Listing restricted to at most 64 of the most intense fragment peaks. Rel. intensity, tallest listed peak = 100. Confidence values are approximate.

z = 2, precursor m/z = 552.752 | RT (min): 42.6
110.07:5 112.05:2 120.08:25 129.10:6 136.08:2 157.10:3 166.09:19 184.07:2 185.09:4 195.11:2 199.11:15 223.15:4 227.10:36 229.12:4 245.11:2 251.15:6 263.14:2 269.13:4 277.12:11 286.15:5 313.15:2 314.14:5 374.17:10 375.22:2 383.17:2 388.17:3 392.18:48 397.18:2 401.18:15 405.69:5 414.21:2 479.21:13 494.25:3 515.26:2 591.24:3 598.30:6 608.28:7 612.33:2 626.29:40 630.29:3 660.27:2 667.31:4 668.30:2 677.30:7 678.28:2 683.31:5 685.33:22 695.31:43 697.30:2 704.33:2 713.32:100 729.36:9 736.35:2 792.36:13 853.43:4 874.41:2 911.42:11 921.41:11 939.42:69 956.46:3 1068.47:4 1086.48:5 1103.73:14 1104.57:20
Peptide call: ERDPQSPEF
Assignment confidence: very high, 99%
Chemical formula: C47H69N13O18; Calculated mass: 1103.4884 Da; Bond coverage: 6 of 8; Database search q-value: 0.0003; From protein: Myb/SANT-like DNA-binding domain-containing protein 4 (MSANTD4, Q8NCY6); Neutral mass: 1103.489 Da
Matched peaks: 166.09 [y1] | 392.18 [y3] | 479.21 [y4] | 704.33 [y6] | 286.15 [b2] | 401.18 [b3] | 626.29 [b5] | 713.32 [b6] | 405.69 [b7++] | 939.42 [b8] | 277.12 [y2-H2O] | 374.17 [y3-H2O] | 269.13 [b2-NH3] | 383.17 [b3-H2O] | 608.28 [b5-H2O] | 695.31 [b6-H2O] | 792.36 [b7-H2O] | 397.18 [b7-NH3++] | 921.41 [b8-H2O] | 598.30 [a5] | 685.33 [a6] | 911.42 [a8] | 157.10 [SP-CO internal] | 185.09 [SP internal] | 199.11 [PE-CO internal] | 227.10 [PE internal] | 313.15 [PQS internal] | 314.14 [SPE internal] | 120.08 [imm F]

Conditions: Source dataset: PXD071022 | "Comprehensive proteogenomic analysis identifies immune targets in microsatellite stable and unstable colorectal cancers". organism=Homo sapiens. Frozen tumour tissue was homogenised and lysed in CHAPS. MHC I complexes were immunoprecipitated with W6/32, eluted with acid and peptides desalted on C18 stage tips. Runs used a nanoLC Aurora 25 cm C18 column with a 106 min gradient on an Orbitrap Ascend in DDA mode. Recorded for this sample: material: primary tumor tissue (colon); clinical group: colorectal adenocarcinoma; extract: HLA class I peptides (W6/32 immunoprecipitation). Keep in mind that nobody digested this sample with a protease before measuring it. Data were collected on Orbitrap Ascend.